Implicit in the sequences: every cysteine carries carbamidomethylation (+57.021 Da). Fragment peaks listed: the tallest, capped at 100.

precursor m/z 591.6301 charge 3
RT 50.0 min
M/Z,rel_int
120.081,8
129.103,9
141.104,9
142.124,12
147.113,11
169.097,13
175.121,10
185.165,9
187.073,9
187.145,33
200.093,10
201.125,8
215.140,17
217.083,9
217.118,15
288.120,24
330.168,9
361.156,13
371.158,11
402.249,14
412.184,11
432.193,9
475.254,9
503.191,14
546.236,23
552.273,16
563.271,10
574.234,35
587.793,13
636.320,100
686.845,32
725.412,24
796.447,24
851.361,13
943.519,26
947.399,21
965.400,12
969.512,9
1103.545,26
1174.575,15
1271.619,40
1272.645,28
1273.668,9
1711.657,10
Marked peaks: y1 +R = 175.121; y3 +NL = 402.249; y6 +SHV = 725.412; y7 +A = 796.447; y8 +F = 943.519; y9 +C = 1103.545; y9(2+) = 552.273; y10 +A = 1174.575; y10(2+) = 587.793; y11 +P = 1271.619; y11(2+) = 636.320; y12(2+) +T = 686.845; b2 +IT = 215.140; b3 +D = 330.168; a2 = 187.145; int PA-CO = 141.104; int PA = 169.097; int DA = 187.073; int TD = 217.083; int TDA = 288.120; F immonium = 120.081
Putative peptide: ITDATPACFASHVNLR
Reliability: 0.99
Molecular formula: C76H121N23O24S
Mass error: +0.5 ppm
Cleavages seen: 11 of 15
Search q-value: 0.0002
Protein's organism: Aspergillus oryzae
Residues whose order the peaks leave open: I1-T2, S11-V13, N14-L15

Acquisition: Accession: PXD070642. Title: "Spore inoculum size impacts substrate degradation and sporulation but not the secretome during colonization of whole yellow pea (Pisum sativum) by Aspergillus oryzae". Organisms in this study: Lathyrus oleraceus and Aspergillus oryzae RIB40. The protein sample was treated with trypsin for digestion. The experiment used Orbitrap Exploris 480 as its mass spectrometer.